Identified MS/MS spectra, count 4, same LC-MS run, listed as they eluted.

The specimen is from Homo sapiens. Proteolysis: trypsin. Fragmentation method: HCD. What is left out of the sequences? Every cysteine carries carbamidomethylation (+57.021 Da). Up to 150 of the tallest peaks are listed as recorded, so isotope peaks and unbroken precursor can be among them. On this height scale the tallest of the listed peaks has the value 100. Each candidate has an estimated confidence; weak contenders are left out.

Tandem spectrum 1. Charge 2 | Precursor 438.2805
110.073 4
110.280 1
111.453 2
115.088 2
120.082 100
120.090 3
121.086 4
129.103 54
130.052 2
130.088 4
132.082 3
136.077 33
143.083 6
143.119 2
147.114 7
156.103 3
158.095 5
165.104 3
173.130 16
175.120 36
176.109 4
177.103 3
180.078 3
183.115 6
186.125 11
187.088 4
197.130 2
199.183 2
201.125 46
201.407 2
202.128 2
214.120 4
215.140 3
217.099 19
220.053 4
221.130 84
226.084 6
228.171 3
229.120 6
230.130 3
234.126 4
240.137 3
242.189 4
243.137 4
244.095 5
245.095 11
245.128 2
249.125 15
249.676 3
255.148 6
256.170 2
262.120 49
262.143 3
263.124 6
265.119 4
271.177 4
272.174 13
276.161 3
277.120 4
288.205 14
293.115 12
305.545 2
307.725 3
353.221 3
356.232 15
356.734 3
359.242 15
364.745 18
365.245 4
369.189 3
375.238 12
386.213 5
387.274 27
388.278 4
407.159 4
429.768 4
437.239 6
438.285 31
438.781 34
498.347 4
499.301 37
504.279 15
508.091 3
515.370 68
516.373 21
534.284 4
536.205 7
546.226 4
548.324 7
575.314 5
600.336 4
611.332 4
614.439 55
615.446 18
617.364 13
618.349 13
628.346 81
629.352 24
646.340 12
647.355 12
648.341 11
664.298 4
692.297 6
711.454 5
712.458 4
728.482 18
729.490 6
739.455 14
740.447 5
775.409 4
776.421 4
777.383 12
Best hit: FNVKVIR (99%)
Precursor error: +8.6 ppm
Explained intensity: 37%
Bond coverage: 6 of 6
Observed mass: 874.546 Da
Residues whose order the peaks leave open: none
Assignments: 120.082 [imm(F)], 515.370 [y4], 614.439 [y5], 262.120 [b2], 175.120 [y1], 387.274 [y3], 516.373 [y4 isotope], 364.745 [y6++], 615.446 [y5 isotope], 728.482 [y6], 356.232 [y6-NH3++], 288.205 [y2], 245.095 [b2-NH3], 263.124 [b2 isotope], 729.490 [y6 isotope], 158.095 [y1-NH3], 711.454 [y6-NH3], 365.245 [y6++ isotope], 498.347 [y4-NH3], 121.086 [imm(F) isotope], 271.177 [y2-NH3], 712.458 [y6-NH3 isotope], 234.126 [a2], 388.278 [y3 isotope], 429.768 [prec-NH3++], 356.734 [y6-NH3++ isotope], 249.676 [y4-NH3++], 307.725 [y5++]

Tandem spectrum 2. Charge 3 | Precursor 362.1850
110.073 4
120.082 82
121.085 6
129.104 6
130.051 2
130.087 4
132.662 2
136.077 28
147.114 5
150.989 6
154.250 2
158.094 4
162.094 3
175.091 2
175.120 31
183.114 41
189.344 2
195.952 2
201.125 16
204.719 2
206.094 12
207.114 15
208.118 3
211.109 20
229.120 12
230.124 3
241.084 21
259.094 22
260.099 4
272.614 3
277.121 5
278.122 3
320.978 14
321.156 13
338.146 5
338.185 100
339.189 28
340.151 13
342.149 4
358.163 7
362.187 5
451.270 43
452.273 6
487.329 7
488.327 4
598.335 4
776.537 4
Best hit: EVEEFLYR (99%)
Precursor error: +8.7 ppm
Explained intensity: 75%
Bond coverage: 6 of 7
Observed mass: 1083.533 Da
Residues whose order the peaks leave open: E1-V2
Assignments: 338.185 [y2], 120.082 [imm(F)], 451.270 [y3], 175.120 [y1], 136.077 [imm(Y)], 339.189 [y2 isotope], 259.094 [int(EE)], 241.084 [int(EE-H2O)], 211.109 [b2-H2O], 201.125 [a2], 340.151 [b3-H2O], 321.156 [y2-NH3], 229.120 [b2], 358.163 [b3], 452.273 [y3 isotope], 121.085 [imm(F) isotope], 362.187 [prec+++], 277.121 [int(EF)], 598.335 [y4], 260.099 [int(EE) isotope], 158.094 [y1-NH3], 230.124 [b2 isotope]

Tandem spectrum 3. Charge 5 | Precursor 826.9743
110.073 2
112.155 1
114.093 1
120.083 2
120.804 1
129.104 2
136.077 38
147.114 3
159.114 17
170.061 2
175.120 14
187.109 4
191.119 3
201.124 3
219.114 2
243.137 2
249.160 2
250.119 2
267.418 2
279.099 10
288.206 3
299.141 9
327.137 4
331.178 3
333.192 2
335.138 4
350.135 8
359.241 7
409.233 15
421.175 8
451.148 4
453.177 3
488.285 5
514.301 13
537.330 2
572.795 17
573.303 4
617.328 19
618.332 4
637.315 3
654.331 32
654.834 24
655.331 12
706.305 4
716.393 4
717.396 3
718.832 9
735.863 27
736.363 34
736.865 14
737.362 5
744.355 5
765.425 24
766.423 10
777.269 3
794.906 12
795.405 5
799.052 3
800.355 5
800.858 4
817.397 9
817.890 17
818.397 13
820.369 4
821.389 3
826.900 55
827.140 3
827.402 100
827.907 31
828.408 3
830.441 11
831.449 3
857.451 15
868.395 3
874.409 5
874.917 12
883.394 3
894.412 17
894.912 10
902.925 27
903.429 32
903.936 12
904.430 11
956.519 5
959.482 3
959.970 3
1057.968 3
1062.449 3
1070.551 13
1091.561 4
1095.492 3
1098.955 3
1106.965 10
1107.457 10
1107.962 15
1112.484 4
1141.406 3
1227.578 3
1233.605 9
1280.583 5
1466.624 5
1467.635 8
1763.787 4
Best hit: [+42.0106]-MAYSQGGGKKKVCYYYDGDIGNYYYGQGHPMKPHR (90%)
Precursor error: -7.5 ppm
Explained intensity: 41%
Bond coverage: 11 of 34
Observed mass: 4129.835 Da
Residues whose order the peaks leave open: M1-D19, G26-H29, P30-M31, P33-H34
Assignments: 136.077 [imm(Y)], 736.363 [y12++ isotope], 654.331 [y11++], 903.429 [y15++ isotope], 735.863 [y12++], 902.925 [y15++], 765.425 [y6], 654.834 [y11++ isotope], 572.795 [y10++], 894.412 [y15-NH3++], 409.233 [y3], 736.865 [y12++ 2nd isotope], 175.120 [y1], 1070.551 [y9-NH3], 903.936 [y15++ 2nd isotope], 655.331 [y11++ 2nd isotope], 904.430 [y15++ 3rd isotope], 766.423 [y6 isotope], 894.912 [y15-NH3++ isotope], 817.397 [y13++], 737.362 [y12++ 3rd isotope], 874.409 [y14++], 451.148 [int(YDGD)], 335.138 [int(GNY)], 959.482 [y16++], 537.330 [y4], 110.073 [imm(H)]

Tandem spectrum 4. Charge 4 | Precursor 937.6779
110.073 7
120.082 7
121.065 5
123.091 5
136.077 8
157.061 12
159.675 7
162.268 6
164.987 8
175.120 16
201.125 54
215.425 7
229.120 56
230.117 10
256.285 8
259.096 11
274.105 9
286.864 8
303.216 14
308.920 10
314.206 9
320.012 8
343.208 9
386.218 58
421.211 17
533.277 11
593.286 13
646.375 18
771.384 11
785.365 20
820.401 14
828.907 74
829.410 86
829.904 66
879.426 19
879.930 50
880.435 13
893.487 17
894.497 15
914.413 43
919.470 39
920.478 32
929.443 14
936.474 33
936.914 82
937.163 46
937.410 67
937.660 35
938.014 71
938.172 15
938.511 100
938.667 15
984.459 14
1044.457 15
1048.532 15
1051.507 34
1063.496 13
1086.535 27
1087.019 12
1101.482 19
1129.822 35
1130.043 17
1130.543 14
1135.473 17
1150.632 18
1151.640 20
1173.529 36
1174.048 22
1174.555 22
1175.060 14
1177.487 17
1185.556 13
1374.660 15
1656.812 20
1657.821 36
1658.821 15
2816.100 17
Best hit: [+42.0106]-DLLSGEEEEETQSSADDLTPSVTSHEASDLFPNR (90%)
Precursor error: +7.2 ppm
Explained intensity: 37%
Bond coverage: 13 of 33
Observed mass: 3746.682 Da
Residues whose order the peaks leave open: D1-E9, E10-Q12, A15-L18, P20-S24, A27-D29, P32-N33
Assignments: 829.410 [y15++ isotope], 828.907 [y15++], 829.904 [y15++ 2nd isotope], 386.218 [y3], 919.470 [y8], 1173.529 [y22++], 1657.821 [y15 isotope], 920.478 [y8 isotope], 1086.535 [y20++], 1656.812 [y15], 879.426 [y16++], 646.375 [y5], 1130.043 [y21++], 175.120 [y1], 1658.821 [y15 2nd isotope], 1044.457 [b9], 1048.532 [y9], 1130.543 [y21++ isotope], 984.459 [y18-H2O++], 820.401 [y15-NH3++], 1185.556 [y10], 593.286 [y10++], 533.277 [y4], 771.384 [y14-H2O++], 274.105 [int(SGE)], 110.073 [imm(H)], 120.082 [imm(F)]